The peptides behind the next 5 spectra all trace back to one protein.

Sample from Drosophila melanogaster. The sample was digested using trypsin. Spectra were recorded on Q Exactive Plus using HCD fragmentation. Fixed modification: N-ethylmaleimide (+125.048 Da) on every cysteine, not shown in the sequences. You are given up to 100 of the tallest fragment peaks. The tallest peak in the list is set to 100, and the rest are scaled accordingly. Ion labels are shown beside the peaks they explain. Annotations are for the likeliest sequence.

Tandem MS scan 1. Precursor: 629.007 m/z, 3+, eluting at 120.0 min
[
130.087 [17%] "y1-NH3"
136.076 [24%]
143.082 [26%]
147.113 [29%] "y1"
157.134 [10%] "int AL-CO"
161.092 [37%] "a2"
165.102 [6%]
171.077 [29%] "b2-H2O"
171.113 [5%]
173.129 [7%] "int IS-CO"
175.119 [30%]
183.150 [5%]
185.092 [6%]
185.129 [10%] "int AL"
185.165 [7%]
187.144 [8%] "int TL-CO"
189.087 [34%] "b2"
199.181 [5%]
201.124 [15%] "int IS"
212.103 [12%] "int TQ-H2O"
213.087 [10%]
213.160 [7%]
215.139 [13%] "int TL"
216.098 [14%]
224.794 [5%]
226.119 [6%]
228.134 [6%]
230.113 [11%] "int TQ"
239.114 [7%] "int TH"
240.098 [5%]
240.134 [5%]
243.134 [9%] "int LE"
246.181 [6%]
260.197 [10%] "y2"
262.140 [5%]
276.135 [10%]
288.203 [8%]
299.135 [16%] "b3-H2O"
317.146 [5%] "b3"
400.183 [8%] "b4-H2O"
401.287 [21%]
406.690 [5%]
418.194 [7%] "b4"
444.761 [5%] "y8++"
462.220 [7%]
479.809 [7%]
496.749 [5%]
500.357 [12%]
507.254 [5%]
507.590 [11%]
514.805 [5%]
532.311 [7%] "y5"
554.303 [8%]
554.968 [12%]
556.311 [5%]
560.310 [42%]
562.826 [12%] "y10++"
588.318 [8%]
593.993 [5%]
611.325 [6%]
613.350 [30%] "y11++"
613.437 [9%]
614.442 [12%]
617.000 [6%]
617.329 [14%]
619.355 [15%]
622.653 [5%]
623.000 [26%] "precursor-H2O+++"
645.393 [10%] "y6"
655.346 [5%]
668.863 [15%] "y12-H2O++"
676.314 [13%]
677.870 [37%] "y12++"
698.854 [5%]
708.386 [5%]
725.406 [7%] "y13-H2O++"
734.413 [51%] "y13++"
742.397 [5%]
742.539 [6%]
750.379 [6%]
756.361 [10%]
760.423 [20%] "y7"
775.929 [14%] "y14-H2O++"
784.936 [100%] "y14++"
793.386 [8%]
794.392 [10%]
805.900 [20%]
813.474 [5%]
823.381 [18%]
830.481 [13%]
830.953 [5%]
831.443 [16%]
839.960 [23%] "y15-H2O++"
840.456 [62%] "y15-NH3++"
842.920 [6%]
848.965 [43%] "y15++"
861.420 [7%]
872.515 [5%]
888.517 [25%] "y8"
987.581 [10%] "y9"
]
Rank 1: STQTLETHVKDISNALK, probability 99%

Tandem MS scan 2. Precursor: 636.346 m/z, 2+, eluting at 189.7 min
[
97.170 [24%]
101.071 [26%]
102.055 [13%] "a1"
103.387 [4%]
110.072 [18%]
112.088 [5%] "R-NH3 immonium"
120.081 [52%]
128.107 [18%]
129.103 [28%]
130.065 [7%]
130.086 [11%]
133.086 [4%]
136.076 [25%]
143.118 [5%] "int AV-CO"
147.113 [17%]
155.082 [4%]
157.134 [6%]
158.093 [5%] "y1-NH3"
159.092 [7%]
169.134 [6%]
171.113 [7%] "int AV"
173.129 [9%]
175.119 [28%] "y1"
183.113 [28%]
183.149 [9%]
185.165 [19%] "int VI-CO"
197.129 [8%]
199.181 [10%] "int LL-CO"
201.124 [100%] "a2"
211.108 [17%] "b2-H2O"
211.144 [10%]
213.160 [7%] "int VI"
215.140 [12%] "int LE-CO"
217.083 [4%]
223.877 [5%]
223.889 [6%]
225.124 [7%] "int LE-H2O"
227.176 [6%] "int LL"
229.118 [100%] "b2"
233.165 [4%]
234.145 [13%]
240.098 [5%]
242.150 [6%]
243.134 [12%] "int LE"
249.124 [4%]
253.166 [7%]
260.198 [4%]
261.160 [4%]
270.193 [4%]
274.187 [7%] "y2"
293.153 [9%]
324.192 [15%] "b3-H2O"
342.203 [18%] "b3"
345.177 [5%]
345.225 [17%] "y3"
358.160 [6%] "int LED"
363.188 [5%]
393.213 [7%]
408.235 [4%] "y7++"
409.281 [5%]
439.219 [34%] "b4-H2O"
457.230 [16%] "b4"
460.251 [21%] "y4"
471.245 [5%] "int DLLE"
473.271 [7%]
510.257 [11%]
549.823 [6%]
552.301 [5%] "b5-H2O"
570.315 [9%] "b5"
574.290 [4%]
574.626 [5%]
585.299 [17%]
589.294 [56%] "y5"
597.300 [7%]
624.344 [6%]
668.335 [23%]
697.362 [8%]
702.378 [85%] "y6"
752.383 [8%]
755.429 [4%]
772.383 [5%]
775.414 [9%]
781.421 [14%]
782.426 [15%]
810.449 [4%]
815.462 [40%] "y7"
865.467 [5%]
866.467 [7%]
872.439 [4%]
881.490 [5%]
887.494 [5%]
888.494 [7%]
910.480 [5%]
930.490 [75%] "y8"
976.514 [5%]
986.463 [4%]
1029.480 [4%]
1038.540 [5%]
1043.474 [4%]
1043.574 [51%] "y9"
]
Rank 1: EVIDLLEDAVR, probability 99%

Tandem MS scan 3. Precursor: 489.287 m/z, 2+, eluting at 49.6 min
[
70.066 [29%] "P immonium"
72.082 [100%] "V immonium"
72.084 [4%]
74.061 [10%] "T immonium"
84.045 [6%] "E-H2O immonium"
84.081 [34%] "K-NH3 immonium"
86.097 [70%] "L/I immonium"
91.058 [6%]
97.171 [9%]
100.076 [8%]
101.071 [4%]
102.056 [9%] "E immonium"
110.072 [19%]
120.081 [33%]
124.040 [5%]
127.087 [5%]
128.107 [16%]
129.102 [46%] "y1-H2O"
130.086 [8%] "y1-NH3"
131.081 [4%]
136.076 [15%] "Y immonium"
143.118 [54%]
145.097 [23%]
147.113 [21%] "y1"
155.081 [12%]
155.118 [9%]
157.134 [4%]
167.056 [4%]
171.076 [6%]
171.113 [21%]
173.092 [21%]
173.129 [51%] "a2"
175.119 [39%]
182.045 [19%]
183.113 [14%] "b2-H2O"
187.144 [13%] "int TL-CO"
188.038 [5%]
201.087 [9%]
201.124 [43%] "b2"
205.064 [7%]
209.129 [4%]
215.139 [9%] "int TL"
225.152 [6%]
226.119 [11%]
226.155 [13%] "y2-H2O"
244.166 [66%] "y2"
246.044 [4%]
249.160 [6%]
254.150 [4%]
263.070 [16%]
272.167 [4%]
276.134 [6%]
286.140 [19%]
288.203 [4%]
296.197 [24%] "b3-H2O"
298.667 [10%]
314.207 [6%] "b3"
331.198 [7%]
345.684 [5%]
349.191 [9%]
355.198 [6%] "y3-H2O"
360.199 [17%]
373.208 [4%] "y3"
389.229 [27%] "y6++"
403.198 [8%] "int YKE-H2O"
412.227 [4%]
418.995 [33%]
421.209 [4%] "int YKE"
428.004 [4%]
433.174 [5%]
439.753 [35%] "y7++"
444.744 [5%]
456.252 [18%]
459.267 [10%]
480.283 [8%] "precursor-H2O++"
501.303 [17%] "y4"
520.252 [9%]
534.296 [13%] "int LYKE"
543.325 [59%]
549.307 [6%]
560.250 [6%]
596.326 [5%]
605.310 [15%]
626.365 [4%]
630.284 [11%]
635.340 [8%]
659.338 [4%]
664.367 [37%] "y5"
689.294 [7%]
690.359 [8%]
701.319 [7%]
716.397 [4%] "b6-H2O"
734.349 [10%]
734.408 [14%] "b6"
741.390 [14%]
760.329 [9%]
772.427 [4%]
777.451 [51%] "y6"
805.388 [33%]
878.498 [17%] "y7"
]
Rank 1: VTLYKEPK, probability 99%

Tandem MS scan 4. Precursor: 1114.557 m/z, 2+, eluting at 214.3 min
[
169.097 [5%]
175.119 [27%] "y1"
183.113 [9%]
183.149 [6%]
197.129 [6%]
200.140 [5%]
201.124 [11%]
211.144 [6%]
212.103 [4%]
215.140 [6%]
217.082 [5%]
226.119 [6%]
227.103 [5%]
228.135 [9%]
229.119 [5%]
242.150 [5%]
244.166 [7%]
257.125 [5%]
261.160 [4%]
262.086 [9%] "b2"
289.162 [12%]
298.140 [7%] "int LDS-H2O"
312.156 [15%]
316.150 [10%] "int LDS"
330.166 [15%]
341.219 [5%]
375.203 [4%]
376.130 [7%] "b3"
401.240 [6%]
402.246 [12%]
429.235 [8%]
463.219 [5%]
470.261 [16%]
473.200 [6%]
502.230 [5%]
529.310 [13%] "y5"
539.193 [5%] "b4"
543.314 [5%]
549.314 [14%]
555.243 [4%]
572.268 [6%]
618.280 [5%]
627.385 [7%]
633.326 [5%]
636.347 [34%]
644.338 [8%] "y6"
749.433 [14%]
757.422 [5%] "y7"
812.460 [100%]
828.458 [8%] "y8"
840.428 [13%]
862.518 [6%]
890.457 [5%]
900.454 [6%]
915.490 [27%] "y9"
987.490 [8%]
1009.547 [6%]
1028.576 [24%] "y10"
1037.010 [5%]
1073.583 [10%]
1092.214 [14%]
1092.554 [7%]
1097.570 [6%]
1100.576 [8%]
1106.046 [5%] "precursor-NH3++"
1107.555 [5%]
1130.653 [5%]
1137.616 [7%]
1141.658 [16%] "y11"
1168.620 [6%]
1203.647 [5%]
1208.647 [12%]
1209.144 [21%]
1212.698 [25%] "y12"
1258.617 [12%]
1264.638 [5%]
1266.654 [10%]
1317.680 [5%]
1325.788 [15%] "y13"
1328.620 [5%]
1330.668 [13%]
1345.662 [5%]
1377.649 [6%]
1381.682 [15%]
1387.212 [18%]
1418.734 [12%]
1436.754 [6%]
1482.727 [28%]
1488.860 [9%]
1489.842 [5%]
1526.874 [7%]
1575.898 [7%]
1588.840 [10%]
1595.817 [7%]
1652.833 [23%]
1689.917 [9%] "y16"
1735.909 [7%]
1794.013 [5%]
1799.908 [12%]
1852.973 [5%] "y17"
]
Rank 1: M[Oxidation]NNYNSYLALLSALDSGPIR, probability 99%
Looks chimeric with: LSEVFGLTDEQM[Oxidation]LLSFINR, charge 2, m/z 1114.57; its peaks: b2 201.124, y2 289.162, b3 330.166, y3 402.246, b4 429.235, y4 549.314, b6 633.326, y5 636.347, y6 749.433, y7 862.518, y8 1009.547, y9 1137.616, y10 1266.654, y11 1381.682, y12 1482.727, y13 1595.817, y14 1652.833, y15 1799.908

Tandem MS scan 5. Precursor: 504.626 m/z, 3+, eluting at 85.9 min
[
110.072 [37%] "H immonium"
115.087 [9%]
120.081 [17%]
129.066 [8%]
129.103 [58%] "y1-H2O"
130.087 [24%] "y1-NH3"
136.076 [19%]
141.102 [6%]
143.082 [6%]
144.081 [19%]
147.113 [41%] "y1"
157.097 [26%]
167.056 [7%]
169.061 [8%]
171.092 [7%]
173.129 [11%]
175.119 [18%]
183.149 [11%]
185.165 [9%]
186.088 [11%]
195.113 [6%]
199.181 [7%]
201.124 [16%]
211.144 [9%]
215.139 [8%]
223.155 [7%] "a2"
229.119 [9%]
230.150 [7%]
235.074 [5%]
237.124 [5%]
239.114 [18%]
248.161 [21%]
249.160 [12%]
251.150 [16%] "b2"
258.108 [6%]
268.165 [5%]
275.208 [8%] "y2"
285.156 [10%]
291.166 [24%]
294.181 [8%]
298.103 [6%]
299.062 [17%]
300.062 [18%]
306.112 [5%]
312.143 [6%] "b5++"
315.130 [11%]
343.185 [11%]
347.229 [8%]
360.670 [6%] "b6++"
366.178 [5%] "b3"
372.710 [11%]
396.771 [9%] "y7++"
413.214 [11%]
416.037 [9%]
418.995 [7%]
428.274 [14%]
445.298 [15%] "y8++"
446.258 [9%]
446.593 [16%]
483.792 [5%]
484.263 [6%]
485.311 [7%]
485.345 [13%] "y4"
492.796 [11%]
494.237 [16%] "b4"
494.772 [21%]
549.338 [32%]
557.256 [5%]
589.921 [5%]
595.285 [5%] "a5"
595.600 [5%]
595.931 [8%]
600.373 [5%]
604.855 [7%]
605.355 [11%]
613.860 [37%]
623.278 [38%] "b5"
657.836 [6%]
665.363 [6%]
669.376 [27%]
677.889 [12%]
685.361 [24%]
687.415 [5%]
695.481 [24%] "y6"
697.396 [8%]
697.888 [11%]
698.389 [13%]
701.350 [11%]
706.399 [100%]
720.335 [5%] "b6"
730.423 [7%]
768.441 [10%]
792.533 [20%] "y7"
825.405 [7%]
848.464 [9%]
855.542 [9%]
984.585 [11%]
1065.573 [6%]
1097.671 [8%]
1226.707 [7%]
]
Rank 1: HLDQEPPPLPIKK, probability 98%
Looks chimeric with: VGQEIEVRPGVVTK, charge 3, m/z 504.29; its peaks: b2 157.097, y2 248.161, b3 285.156, y3 347.229, y6 600.373, y8 855.542, y9 984.585, b10 1065.573, y10 1097.671, y11 1226.707

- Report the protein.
  Guanine nucleotide-releasing factor 2 (C3G, O77086).